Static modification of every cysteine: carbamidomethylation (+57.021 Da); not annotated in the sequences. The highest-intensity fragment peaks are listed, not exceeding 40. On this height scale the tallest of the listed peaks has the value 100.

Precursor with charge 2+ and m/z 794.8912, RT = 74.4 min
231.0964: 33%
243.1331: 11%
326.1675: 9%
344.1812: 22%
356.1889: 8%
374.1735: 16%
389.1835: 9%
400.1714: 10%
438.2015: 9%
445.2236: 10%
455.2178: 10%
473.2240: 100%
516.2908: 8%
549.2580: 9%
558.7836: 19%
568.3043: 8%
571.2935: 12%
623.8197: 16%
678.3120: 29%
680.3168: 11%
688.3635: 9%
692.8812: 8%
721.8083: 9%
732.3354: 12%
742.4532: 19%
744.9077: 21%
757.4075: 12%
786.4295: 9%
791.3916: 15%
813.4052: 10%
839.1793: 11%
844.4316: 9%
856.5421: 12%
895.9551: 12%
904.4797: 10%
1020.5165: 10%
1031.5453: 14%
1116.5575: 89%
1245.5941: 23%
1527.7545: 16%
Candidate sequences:
#1 TELEPDLLESWEK, high, 99%
Monoisotopic mass: 1587.7668 Da
Error: +0.6 ppm
Cleavages seen: 7 of 12
Order not shown by the fragments: T1-E2, P5-D6, S10-K13
Matched peaks:
* 549.2580 = y4
* 678.3120 = y5
* 791.3916 = y6
* 904.4797 = y7
* 1116.5575 = y9
* 558.7836 = y9²⁺
* 1245.5941 = y10
* 231.0964 = b2
* 344.1812 = b3
* 473.2240 = b4
* 326.1675 = b3-H2O
* 455.2178 = b4-H2O
* 243.1331 = int. EL

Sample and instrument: Sample from Flavobacterium johnsoniae. For digestion, trypsin was used. Instrument: timsTOF Pro.